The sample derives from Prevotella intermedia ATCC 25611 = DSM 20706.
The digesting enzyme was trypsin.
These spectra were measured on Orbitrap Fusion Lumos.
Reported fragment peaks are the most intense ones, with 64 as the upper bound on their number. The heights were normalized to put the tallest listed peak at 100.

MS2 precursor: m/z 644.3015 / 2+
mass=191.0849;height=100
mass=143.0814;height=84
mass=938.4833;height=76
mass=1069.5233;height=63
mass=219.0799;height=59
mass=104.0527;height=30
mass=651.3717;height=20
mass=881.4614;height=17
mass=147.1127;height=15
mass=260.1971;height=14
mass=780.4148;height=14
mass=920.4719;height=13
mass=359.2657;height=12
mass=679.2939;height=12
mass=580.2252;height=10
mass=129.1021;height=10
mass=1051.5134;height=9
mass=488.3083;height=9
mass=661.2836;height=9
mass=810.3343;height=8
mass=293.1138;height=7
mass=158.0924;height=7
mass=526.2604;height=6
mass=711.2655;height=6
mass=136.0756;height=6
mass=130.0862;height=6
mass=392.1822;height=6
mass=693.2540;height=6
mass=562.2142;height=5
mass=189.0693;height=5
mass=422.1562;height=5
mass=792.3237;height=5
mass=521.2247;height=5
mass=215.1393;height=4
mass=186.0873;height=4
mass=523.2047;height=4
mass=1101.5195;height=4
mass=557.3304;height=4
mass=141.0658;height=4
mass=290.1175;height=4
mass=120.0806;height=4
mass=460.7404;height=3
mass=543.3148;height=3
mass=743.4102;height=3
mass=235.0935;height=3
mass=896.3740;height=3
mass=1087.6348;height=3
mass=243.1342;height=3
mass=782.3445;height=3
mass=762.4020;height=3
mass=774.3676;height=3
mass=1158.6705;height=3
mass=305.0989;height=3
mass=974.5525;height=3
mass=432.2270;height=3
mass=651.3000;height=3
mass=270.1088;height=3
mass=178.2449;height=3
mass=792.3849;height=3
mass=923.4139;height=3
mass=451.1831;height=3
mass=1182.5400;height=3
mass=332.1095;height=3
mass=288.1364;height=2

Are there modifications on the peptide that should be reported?
The answer is no.

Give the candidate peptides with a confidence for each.
SMMGTEYEVIK
Estimated confidence: 0.99

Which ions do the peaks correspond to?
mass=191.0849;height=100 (a2+)
mass=143.0814;height=84 (?)
mass=938.4833;height=76 (y8+)
mass=1069.5233;height=63 (y9+)
mass=219.0799;height=59 (b2+)
mass=104.0527;height=30 (imm. M)
mass=651.3717;height=20 (y5+)
mass=881.4614;height=17 (y7+)
mass=147.1127;height=15 (y1+)
mass=260.1971;height=14 (y2+)
mass=780.4148;height=14 (y6+)
mass=920.4719;height=13 (y8-H2O+)
mass=359.2657;height=12 (y3+)
mass=679.2939;height=12 (?)
mass=580.2252;height=10 (?)
mass=129.1021;height=10 (y1-H2O+)
mass=1051.5134;height=9 (y9-H2O+)
mass=488.3083;height=9 (y4+)
mass=661.2836;height=9 (?)
mass=810.3343;height=8 (?)
mass=293.1138;height=7 (internal-EY)
mass=158.0924;height=7 (?)
mass=526.2604;height=6 (y9-H2O++)
mass=711.2655;height=6 (?)
mass=136.0756;height=6 (imm. Y)
mass=130.0862;height=6 (y1-NH3+)
mass=392.1822;height=6 (internal-YEV)
mass=693.2540;height=6 (?)
mass=562.2142;height=5 (?)
mass=189.0693;height=5 (internal-MG)
mass=422.1562;height=5 (internal-EYE)
mass=792.3237;height=5 (?)
mass=521.2247;height=5 (internal-EYEV)
mass=215.1393;height=4 (?)
mass=186.0873;height=4 (?)
mass=523.2047;height=4 (internal-TEYE)
mass=1101.5195;height=4 (?)
mass=557.3304;height=4 (?)
mass=141.0658;height=4 (?)
mass=290.1175;height=4 (internal-MGT)
mass=120.0806;height=4 (?)
mass=460.7404;height=3 (y8-H2O++)
mass=543.3148;height=3 (?)
mass=743.4102;height=3 (?)
mass=235.0935;height=3 (?)
mass=896.3740;height=3 (?)
mass=1087.6348;height=3 (?)
mass=243.1342;height=3 (?)
mass=782.3445;height=3 (?)
mass=762.4020;height=3 (y6-H2O+)
mass=774.3676;height=3 (?)
mass=1158.6705;height=3 (?)
mass=305.0989;height=3 (?)
mass=974.5525;height=3 (?)
mass=432.2270;height=3 (y7-H2O++)
mass=651.3000;height=3 (?)
mass=270.1088;height=3 (?)
mass=178.2449;height=3 (?)
mass=792.3849;height=3 (?)
mass=923.4139;height=3 (?)
mass=451.1831;height=3 (internal-GTEY)
mass=1182.5400;height=3 (?)
mass=332.1095;height=3 (b3-H2O+)
mass=288.1364;height=2 (?)

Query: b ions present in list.
b2.

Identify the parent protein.
Heme-binding protein HmuY (CLI71_01160, A0A2A6EHU9), residues 75 to 85 (shared; other genes: 1).

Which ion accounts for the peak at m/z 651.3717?
The signal at m/z 651.3717 corresponds to y5+, namely the last 5 residues (YEVIK), charge 1+.

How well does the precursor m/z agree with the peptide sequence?
Calculation gives m/z 644.3016, hence an error of -0.2 ppm.